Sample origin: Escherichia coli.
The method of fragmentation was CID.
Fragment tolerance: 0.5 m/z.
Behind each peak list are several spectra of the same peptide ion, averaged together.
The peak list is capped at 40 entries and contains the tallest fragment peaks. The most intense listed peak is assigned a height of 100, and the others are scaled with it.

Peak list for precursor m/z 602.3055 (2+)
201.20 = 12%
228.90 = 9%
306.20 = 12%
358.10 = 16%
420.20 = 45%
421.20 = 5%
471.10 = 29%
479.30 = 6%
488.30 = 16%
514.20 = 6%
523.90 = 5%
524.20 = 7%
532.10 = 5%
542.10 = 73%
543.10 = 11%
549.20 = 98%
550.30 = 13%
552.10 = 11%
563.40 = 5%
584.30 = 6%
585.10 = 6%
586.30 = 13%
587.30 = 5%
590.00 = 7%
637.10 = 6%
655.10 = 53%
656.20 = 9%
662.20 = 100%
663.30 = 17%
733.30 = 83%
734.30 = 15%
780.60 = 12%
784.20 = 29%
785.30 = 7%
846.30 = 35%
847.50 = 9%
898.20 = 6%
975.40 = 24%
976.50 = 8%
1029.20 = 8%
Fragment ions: 201.20: a2 | 228.90: b2 | 306.20: y2 | 358.10: b3 | 420.20: y3 | 421.20: y3+i | 471.10: b4 | 479.30: y8-18(2+) | 488.30: y8(2+) | 514.20: a5 | 524.20: b5-18 | 532.10: y4-17 | 542.10: b5 | 543.10: b5+i | 549.20: y4 | 550.30: y4+i | 637.10: b6-18 | 655.10: b6 | 656.20: b6+i | 662.20: y5 | 663.30: y5+i | 733.30: y6 | 734.30: y6+i | 784.20: b7 | 785.30: b7+i | 846.30: y7 | 898.20: b8 | 975.40: y8 | 976.50: y8+i | 1029.20: b9
Possible sequences:
1. DIELAIENMR: 99%
Share of listed intensity explained: 91%
Backbone bonds with an ion: 8 of 9
Residues whose order the peaks leave open: D1-I2